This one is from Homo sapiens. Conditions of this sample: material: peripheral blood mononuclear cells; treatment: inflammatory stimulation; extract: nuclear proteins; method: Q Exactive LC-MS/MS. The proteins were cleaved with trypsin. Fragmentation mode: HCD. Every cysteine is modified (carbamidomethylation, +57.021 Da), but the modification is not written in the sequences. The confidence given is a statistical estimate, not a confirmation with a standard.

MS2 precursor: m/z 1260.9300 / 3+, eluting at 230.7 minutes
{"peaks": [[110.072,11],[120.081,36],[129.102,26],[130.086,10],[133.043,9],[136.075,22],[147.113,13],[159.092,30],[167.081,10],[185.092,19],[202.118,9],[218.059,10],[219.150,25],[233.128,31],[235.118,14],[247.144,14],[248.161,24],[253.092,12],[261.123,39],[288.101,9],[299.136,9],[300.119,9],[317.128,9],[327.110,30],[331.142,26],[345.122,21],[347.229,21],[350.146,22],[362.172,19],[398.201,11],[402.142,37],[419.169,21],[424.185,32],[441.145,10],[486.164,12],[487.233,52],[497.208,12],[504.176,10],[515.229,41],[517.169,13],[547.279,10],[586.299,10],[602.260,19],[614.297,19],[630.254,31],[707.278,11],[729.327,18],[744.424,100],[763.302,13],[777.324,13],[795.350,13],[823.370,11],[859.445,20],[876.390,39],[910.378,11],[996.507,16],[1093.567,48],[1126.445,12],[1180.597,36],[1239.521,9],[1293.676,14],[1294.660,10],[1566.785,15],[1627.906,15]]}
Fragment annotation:
| m/z | ion |
|---|---|
| 147.113 | y1 |
| 248.161 | y2 |
| 347.229 | y3 |
| 744.424 | y7 |
| 859.445 | y8 |
| 996.507 | y9 |
| 1093.567 | y10 |
| 547.279 | y10²⁺ |
| 1180.597 | y11 |
| 1293.676 | y12 |
| 1566.785 | y14 |
| 247.144 | b2 |
| 362.172 | b3 |
| 763.302 | b7 |
| 876.390 | b8 |
| 129.102 | y1-H2O |
| 130.086 | y1-NH3 |
| 219.150 | a2 |
| 167.081 | PS-H2O internal |
| 185.092 | PS internal |
| 218.059 | CG internal |
| 233.128 | PY-CO internal |
| 235.118 | PH internal |
| 253.092 | HD internal |
| 261.123 | PY internal |
| 299.136 | PNS internal |
| 300.119 | DPS internal |
| 327.110 | PSC-H2O internal |
| 331.142 | CGL internal |
| 345.122 | PSC internal |
| 350.146 | PHD internal |
| 398.201 | PNSV internal |
| 402.142 | PSCG internal |
| 424.185 | PYY internal |
| 515.229 | PSCGL internal |
| 795.350 | PYYWNA internal |
| 110.072 | imm(H) |
| 120.081 | imm(F) |
| 133.043 | imm(C(cam)) |
| 136.075 | imm(Y) |
| 159.092 | imm(W) |
Interpretation: VFDPSCGLPYYWNADTDLVSWLSPHDPNSVVTK at M+1 [0.90]
Cleavages seen: 14 of 32
From protein: Polyglutamine-binding protein 1 (PQBP1, O60828)
Protein positions: 55-87
Organism: Homo sapiens
Observed mass: 3779.768 Da (M+1 peak)
Order not fixed by the main ion series: V1-F2, P4-G7, P9-V19, S20-W21, P27-V30